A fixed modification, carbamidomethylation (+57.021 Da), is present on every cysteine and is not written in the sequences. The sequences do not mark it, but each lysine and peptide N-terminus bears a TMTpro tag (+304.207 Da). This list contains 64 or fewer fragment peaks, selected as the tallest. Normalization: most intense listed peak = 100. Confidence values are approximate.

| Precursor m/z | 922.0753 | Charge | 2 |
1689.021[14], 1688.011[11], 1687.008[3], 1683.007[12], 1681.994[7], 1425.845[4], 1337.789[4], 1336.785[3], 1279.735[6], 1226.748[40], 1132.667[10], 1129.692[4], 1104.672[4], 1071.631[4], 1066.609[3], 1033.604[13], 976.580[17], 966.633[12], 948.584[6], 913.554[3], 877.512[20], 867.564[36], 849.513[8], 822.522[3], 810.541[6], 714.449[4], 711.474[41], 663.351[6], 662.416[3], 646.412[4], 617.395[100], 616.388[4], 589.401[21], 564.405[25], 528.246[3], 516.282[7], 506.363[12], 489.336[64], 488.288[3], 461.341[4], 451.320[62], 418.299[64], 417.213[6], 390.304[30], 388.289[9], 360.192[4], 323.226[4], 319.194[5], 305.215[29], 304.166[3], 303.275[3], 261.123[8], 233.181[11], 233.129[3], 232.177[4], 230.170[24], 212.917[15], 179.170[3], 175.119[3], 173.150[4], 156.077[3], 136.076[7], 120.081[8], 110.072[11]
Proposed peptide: LAQPYVGVFLK
Estimated confidence: 99%
Theoretical neutral mass: 1842.1264 Da
Mass error: +5.2 ppm
Backbone bonds with an ion: 10 of 10
Protein: Lon protease homolog, mitochondrial (LONP1, P36776)
Organism: Homo sapiens
Precursor neutral mass: 1842.136 Da
Order not fixed by the main ion series: none
Explained peaks:
ion	m/z
imm F	120.081
imm Y	136.076
internal PY-CO	233.129
internal PY	261.123
internal GVF	304.166
intact tag	305.215
internal PYV	360.192
a1+	390.304
internal PYVG	417.213
b1+	418.299
y1+	451.320
a2+	461.341
b2+	489.336
internal PYVGV	516.282
y2+	564.405
a3+	589.401
b3+	617.395
internal PYVGVF	663.351
y3+	711.474
b4+	714.449
y4+	810.541
a5+	849.513
y5+	867.564
b5+	877.512
precursor-NH3++	913.554
a6+	948.584
y6+	966.633
b6+	976.580
b7+	1033.604
a8+	1104.672
y7+	1129.692
b8+	1132.667
y8+	1226.748
b9+	1279.735
y9-NH3+	1337.789
y10+	1425.845

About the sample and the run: The sample material stems from Homo sapiens. Sample conditions: material: cells; health: childhood B cell precursor acute lymphoblastic leukemia; extract: soluble protein after heat treatment; fraction: 55. Proteolysis was carried out with trypsin. Fragmentation: HCD; instrument: Q Exactive HF.